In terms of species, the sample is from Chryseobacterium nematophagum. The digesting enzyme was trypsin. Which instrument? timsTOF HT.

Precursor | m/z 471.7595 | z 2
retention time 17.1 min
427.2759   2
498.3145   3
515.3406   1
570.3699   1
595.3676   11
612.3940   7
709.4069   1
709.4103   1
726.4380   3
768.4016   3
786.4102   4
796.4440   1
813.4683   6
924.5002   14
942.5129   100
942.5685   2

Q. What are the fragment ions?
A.
515.3406,y4
612.3940,y5
726.4380,y6
813.4683,y7
768.4016,b7
427.2759,y3-NH3
498.3145,y4-NH3
595.3676,y5-NH3
709.4103,y6-NH3
796.4440,y7-NH3
942.5129,precursor

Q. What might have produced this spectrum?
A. ESNPALRR
Reliability: 99%
Runners-up: none